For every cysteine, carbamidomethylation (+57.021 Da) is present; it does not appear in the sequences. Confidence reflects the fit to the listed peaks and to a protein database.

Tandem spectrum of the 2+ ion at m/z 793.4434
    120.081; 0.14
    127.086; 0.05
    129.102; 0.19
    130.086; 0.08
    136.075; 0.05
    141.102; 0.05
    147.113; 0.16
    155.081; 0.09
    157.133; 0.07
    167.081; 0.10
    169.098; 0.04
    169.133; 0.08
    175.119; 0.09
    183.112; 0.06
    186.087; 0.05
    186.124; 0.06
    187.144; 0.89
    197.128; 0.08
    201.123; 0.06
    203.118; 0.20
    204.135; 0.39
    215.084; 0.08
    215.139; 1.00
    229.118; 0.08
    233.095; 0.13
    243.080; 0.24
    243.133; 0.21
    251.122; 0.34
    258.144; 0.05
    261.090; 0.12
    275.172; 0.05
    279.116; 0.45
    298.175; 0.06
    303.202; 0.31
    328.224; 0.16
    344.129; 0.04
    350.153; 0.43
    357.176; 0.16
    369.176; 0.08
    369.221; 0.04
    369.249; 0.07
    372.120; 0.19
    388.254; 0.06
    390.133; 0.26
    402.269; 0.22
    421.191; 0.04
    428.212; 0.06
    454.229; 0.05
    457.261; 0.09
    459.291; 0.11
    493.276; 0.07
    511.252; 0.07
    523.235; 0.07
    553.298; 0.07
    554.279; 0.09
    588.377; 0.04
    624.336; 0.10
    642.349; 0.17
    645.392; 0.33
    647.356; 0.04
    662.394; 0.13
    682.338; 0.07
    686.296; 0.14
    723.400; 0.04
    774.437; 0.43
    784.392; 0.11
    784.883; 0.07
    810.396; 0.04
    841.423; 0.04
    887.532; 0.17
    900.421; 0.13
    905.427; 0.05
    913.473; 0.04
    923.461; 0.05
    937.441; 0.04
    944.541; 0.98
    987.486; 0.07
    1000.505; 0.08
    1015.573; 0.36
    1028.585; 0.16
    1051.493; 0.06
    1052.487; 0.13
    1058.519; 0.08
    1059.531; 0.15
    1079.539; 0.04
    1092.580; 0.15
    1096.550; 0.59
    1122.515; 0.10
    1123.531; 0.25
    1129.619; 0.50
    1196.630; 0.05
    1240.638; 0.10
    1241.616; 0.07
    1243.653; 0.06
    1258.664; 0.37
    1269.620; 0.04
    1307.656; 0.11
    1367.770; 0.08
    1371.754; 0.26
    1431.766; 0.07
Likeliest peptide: TIIENAGLEGSVVVGK
Match confidence: high, 99%
Modified residues: none
Bond coverage: 13 of 15
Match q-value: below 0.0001
Observed mass: 1584.872 Da
Interpreted peaks: y1-H2O at 129.102; y1-NH3 at 130.086; y1 at 147.113; int NA at 186.087; y2-H2O at 186.124; a2 at 187.144; b2-H2O at 197.128; y2 at 204.135; b2 at 215.139; int IE at 243.133; y3 at 303.202; b3 at 328.224; int IEN at 357.176; y4 at 402.269; int IENA at 428.212; b4 at 457.261; b5-H2O at 553.298; b5-NH3 at 554.279; y6 at 588.377; b6-H2O at 624.336; b6 at 642.349; y7 at 645.392; b7-NH3 at 682.338; y8 at 774.437; y9 at 887.532; y10 at 944.541; y11 at 1015.573; y12 at 1129.619; y13-H2O at 1240.638; y13 at 1258.664; y14 at 1371.754
Apparently also in the isolation window: FMAIAEQM[Oxidation]GMALQK [z=2] - y2 at 275.172; b2 at 279.116; b3 at 350.153; y3 at 388.254; y4 at 459.291; y6 at 647.356; y9 at 1051.493

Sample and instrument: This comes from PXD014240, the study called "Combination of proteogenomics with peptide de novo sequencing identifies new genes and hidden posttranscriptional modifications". This one is from Sordaria macrospora. Conditions of this sample: strain: R19027 (wild type); genotype: wild type; genome: PRJNA391581; material: mycelium; time: 7 days; medium: BMM liquid medium; method: trypsin digestion, pH 8. Digestion was done with trypsin.